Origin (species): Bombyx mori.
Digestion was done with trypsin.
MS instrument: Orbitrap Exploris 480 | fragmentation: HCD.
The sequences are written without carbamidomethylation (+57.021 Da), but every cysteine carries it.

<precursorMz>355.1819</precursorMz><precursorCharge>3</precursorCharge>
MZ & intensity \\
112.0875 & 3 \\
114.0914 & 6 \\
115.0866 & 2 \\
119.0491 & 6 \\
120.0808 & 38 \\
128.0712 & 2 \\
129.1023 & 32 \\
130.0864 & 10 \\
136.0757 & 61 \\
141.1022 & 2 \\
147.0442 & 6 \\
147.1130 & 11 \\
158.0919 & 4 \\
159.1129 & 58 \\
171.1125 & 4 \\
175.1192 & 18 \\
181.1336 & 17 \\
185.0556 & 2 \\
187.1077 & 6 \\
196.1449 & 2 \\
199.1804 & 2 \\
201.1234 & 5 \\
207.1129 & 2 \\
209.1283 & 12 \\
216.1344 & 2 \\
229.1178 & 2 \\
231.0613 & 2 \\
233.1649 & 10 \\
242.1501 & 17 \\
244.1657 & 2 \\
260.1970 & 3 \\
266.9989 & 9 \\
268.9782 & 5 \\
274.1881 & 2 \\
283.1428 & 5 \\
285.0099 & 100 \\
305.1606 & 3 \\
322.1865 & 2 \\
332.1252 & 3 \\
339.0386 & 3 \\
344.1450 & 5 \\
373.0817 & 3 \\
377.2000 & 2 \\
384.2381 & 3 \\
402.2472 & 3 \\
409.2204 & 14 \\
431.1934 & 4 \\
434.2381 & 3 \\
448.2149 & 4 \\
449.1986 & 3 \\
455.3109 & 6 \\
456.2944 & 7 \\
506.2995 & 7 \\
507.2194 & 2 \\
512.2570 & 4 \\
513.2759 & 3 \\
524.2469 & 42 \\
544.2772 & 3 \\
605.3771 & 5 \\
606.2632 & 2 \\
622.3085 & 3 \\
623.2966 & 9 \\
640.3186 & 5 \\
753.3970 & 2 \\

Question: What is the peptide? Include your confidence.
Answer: {"YFIQNNHK": "almost certain"}

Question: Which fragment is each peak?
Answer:
147.1130	y1
512.2570	y4
640.3186	y5
753.3970	y6
377.2000	y6²⁺
129.1023	y1-H2O
130.0864	y1-NH3
623.2966	y5-NH3
283.1428	a2
120.0808	immonium F
136.0757	immonium Y

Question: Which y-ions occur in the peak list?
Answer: y1, y4, y5 and y6.

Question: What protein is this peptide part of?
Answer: Presequence protease, mitochondrial (A0A8R2R3P3), residues 490 to 497.

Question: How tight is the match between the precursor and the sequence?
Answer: Since the calculated m/z is 355.1822, the error works out to -0.8 ppm.

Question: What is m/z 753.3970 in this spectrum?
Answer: m/z: 753.3970 | Ion: y6 | Description: the last 6 residues (IQNNHK), charge 1+